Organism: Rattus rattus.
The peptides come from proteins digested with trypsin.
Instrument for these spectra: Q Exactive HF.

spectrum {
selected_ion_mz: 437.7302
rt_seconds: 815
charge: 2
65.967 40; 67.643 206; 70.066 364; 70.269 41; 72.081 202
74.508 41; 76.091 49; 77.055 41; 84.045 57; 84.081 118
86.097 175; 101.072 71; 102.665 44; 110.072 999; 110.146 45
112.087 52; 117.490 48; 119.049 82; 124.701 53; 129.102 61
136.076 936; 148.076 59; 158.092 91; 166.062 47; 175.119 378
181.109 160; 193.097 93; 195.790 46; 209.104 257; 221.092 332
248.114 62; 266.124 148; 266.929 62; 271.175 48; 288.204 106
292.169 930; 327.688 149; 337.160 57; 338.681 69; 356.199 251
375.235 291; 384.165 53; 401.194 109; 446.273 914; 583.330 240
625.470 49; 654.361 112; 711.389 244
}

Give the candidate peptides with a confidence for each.
YGAHASLR
Probability: 0.99

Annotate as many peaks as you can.
86.097 immonium L/I | 110.072 immonium H | 112.087 immonium R-NH3 | 136.076 immonium Y | 158.092 y1-NH3 | 175.119 y1 | 181.109 internal-AH-CO | 193.097 a2 | 209.104 internal-AH | 221.092 b2 | 266.124 internal-GAH | 271.175 y2-NH3 | 288.204 y2 | 292.169 y5++ | 327.688 y6++ | 337.160 internal-GAHA | 356.199 y7++ | 375.235 y3 | 446.273 y4 | 583.330 y5 | 654.361 y6 | 711.389 y7

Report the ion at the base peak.
Peak at m/z 110.072, assigned immonium H: the immonium ion of histidine.